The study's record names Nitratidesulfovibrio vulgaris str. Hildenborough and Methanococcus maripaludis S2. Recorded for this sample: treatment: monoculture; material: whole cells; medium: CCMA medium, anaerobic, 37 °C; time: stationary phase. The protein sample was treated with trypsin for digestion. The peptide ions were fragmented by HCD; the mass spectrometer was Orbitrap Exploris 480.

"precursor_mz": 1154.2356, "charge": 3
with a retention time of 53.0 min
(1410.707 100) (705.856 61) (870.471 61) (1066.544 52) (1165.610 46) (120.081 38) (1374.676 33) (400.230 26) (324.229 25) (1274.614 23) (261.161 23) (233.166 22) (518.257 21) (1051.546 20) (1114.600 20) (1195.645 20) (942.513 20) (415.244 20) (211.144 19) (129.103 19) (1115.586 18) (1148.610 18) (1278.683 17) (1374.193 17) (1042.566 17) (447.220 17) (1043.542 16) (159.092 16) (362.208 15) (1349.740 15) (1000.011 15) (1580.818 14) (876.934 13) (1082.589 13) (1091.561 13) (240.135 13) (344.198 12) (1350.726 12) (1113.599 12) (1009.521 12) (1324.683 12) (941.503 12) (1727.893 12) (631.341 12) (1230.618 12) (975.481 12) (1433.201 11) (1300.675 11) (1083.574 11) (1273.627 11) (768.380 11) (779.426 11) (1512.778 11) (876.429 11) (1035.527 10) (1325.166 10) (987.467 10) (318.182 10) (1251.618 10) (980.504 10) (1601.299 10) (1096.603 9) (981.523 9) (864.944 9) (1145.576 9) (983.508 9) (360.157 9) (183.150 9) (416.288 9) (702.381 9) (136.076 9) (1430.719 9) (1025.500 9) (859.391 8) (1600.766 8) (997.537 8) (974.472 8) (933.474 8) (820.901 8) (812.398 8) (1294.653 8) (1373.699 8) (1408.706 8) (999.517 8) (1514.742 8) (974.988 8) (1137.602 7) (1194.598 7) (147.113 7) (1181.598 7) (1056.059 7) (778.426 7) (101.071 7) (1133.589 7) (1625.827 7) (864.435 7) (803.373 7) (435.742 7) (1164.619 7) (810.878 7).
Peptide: FLTAYDTFNDADFVIFGIPFDATTSYKPGAR 90%
Formula: C163H230N36O48
Calculated monoisotopic mass: 3459.6663 Da
Bonds covered: 14 of 30
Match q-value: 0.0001
From protein: Arginase (MMP1585, Q6LWW9)
Position in protein: 9-39
Taxon: Methanococcus maripaludis
Observed mass: 3459.685 Da
Order taken from the database: F1-L2, D6-T7, D10-I15, G17-I18, P19-D21, S25-K27, P28-R31
What each peak is:
120.081 → imm. F
136.076 → imm. Y
233.166 → a2+
261.161 → b2+
318.182 → internal-IFG
344.198 → b3-H2O+
360.157 → internal-PFD
362.208 → b3+
400.230 → y4+
705.856 → y13++
778.426 → y7+
812.398 → b7+
864.435 → y16++
864.944 → y16++ M+1
980.504 → y9+
1035.527 → y19-NH3++
1051.546 → y10+
1194.598 → y22++
1251.618 → y23++
1325.166 → y24++
1410.707 → y13+
1433.201 → y26++
1514.742 → y27++
1580.818 → y15+
1600.766 → y29++
1727.893 → y16+
Likely co-fragmented peptide: IPLLGQEM[Oxidation]VVVKLDTDDDLAIVGTEAYEGVIK, 3+, precursor 1153.94. Ions: y1+ 147.113, b2+ 211.144, b3+ 324.229, y4+ 416.288, b9+ 997.537, y9+ 1009.521, y10+ 1066.544, b10+ 1096.603, y11+ 1165.610, y13+ 1349.740